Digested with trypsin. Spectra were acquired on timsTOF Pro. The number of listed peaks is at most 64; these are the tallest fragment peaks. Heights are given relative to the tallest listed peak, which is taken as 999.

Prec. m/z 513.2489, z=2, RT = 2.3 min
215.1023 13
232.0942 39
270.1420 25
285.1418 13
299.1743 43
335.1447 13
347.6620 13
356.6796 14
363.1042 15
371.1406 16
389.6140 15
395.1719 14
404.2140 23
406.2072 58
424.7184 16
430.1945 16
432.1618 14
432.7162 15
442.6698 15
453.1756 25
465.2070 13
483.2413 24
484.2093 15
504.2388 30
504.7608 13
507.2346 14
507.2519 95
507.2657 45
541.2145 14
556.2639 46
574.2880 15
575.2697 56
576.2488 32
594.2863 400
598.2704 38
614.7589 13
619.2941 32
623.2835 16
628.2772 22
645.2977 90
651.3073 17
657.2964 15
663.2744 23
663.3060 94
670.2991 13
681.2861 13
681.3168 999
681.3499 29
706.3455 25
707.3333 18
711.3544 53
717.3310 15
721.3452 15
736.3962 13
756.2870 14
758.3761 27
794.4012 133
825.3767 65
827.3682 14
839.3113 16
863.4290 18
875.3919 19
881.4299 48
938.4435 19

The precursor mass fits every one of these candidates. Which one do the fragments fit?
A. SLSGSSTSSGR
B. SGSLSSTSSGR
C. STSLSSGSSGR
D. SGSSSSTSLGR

B: SGSLSSTSSGR. Tally of matched b and y ions: 7 for A, 9 for B, 3 for C and 4 for D.

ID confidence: 0.99
Assignments:
- 681.3168: y7
- 594.2863: y6
- 794.4012: y8
- 507.2519: y5
- 663.3060: y7-H2O
- 406.2072: y4
- 881.4299: y9
- 232.0942: b3
- 504.2388: p-H2O 2+
- 938.4435: y10
- 863.4290: y9-H2O
- 707.3333: b8